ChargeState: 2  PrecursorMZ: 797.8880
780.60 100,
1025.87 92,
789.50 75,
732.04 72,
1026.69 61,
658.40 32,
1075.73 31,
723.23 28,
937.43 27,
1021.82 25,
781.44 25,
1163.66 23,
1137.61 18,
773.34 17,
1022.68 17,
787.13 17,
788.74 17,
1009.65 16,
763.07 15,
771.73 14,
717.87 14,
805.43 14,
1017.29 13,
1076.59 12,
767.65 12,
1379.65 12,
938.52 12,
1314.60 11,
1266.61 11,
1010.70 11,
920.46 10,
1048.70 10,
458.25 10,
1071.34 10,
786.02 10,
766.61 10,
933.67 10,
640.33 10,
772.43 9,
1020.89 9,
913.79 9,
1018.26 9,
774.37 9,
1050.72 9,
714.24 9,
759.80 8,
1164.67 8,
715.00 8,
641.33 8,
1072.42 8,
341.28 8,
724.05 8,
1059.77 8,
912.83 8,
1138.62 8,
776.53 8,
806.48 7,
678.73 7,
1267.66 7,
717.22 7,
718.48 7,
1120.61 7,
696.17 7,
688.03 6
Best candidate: SKLESLFKDDNGGAN
Estimated confidence: very high, 99%
Elemental formula: C67H107N19O26 | Monoisotopic mass: 1593.7635 Da | Error: -1.3 ppm | Matched intensity: 29% | Bonds covered: 9 of 14 | Protein: Uncharacterized protein (NWMN_2332, A0A0H3KAC7) | Protein positions: 205-219 | Residues whose order the peaks leave open: S1-K2, S5-L6, N11-A14
Peak identities: {"458.25": "b4", "640.33": "b6-H2O", "658.40": "b6", "732.04": "b14++", "773.34": "y8-NH3", "774.37": "y8-NH3 M+1", "805.43": "b7", "806.48": "b7 M+1", "933.67": "b8", "937.43": "y9", "938.52": "y9 M+1", "1048.70": "b9", "1120.61": "y11-NH3", "1137.61": "y11", "1138.62": "y11 M+1", "1163.66": "b10", "1164.67": "b10 M+1", "1266.61": "y12", "1267.66": "y12 M+1", "1379.65": "y13"}

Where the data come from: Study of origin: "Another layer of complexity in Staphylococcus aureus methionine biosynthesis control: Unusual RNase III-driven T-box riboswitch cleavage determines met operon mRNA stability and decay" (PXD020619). Organism: Staphylococcus aureus subsp. aureus str. Newman. Enzyme used for proteolysis: trypsin. Fragmentation technique: CID. The fragment scans are low resolution (about ±0.5 m/z).